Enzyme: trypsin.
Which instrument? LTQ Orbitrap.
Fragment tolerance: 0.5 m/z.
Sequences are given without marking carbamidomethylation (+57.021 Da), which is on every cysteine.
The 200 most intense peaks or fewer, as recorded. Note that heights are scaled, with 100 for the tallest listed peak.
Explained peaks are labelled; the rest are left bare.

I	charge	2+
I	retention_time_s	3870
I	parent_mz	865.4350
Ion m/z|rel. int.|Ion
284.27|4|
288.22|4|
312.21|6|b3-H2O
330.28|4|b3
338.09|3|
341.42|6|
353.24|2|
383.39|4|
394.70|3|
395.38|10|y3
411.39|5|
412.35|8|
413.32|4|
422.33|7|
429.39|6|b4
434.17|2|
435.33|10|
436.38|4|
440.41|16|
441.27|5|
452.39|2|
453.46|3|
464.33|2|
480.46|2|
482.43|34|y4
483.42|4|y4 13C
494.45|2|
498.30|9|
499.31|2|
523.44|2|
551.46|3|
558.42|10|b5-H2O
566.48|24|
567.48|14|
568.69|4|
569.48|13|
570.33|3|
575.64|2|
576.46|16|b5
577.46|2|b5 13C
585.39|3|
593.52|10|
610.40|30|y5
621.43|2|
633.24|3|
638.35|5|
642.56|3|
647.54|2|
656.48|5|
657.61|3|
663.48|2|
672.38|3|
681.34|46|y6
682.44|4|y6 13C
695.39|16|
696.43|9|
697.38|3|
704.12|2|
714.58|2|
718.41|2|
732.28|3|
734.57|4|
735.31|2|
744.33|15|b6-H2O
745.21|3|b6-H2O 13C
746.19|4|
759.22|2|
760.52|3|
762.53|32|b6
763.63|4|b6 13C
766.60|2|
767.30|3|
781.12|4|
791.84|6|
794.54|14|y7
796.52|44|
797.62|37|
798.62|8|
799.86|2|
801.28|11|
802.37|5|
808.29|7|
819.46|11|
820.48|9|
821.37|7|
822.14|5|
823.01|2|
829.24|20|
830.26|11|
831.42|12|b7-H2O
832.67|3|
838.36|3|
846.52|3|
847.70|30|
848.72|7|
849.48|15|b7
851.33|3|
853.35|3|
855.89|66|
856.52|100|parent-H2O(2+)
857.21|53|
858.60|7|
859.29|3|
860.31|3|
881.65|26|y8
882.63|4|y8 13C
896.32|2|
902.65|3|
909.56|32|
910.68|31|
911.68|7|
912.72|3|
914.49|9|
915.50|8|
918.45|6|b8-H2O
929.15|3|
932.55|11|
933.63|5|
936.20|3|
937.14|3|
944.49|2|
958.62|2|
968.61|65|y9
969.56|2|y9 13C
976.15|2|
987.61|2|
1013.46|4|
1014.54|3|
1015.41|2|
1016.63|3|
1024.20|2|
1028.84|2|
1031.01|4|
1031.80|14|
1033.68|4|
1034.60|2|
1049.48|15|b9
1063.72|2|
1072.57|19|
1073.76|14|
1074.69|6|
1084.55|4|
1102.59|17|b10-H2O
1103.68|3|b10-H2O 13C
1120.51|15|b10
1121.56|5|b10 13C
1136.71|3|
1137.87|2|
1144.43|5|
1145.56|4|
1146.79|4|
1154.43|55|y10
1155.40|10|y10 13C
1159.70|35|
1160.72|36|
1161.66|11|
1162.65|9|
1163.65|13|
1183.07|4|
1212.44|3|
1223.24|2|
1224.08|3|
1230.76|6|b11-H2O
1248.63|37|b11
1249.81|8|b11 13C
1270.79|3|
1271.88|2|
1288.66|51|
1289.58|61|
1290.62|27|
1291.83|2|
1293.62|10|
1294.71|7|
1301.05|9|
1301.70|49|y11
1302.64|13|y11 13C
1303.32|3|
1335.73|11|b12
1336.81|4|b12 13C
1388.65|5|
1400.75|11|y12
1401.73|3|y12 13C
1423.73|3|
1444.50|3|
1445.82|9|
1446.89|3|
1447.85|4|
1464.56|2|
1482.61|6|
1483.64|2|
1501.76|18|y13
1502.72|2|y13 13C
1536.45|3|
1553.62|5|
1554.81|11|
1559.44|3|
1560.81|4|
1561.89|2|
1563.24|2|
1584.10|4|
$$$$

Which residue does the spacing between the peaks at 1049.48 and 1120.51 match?
The gap equals 71.03 and corresponds to alanine (A), which has a residue mass of 71.04.

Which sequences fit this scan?
* PMTVFWSSLAQSFTK (99%)